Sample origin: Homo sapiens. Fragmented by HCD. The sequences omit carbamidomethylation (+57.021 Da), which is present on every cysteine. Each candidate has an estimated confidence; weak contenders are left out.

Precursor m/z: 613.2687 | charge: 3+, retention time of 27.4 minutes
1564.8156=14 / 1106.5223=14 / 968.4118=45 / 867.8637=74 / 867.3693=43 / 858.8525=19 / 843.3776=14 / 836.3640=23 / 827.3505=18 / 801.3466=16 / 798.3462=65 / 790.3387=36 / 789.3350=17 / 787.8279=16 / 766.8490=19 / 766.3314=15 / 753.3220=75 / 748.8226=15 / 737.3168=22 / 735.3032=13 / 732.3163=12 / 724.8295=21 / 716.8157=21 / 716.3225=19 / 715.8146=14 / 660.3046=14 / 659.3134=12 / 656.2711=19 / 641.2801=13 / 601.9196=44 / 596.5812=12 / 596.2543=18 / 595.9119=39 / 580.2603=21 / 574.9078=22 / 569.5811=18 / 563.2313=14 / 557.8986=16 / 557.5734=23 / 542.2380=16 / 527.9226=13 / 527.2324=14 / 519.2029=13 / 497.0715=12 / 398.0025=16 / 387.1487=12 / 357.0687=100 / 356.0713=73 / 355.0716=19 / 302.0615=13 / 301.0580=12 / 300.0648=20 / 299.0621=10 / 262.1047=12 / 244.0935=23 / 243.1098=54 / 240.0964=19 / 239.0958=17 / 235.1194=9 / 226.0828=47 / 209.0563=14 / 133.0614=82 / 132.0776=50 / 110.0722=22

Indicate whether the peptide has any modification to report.
Yes, it has oxidation on M3.

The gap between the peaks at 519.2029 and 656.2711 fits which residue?
The residue mass of histidine (H) is 137.0589, which matches the gap of 137.0682.

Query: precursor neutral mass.
1836.784 Da, i.e. (m/z − 1.00728) × 3.

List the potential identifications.
NQM(+15.99)ETLHSQPHQEEN, 0.99

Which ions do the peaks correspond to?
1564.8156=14 unknown / 1106.5223=14 unknown / 968.4118=45 y8 / 867.8637=74 unknown / 867.3693=43 unknown / 858.8525=19 unknown / 843.3776=14 unknown / 836.3640=23 unknown / 827.3505=18 unknown / 801.3466=16 unknown / 798.3462=65 y13++ / 790.3387=36 unknown / 789.3350=17 y13-H2O++ / 787.8279=16 unknown / 766.8490=19 unknown / 766.3314=15 unknown / 753.3220=75 y6 / 748.8226=15 unknown / 737.3168=22 unknown / 735.3032=13 y6-H2O / 732.3163=12 unknown / 724.8295=21 y12++ / 716.8157=21 unknown / 716.3225=19 y12-NH3++ / 715.8146=14 b12-NH3++ / 660.3046=14 b11++ / 659.3134=12 unknown / 656.2711=19 y5 / 641.2801=13 unknown / 601.9196=44 unknown / 596.5812=12 unknown / 596.2543=18 unknown / 595.9119=39 unknown / 580.2603=21 unknown / 574.9078=22 unknown / 569.5811=18 unknown / 563.2313=14 unknown / 557.8986=16 unknown / 557.5734=23 unknown / 542.2380=16 unknown / 527.9226=13 unknown / 527.2324=14 unknown / 519.2029=13 y4 / 497.0715=12 unknown / 398.0025=16 unknown / 387.1487=12 unknown / 357.0687=100 unknown / 356.0713=73 unknown / 355.0716=19 unknown / 302.0615=13 unknown / 301.0580=12 unknown / 300.0648=20 unknown / 299.0621=10 unknown / 262.1047=12 y2 / 244.0935=23 y2-H2O / 243.1098=54 b2 / 240.0964=19 unknown / 239.0958=17 unknown / 235.1194=9 unknown / 226.0828=47 b2-NH3 / 209.0563=14 unknown / 133.0614=82 y1 / 132.0776=50 unknown / 110.0722=22 immonium H

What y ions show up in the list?
y1, y2, y4, y5, y6, y8, y12 and y13.

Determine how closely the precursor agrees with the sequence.
The theoretical m/z is 613.2638, which gives an error of +7.9 ppm.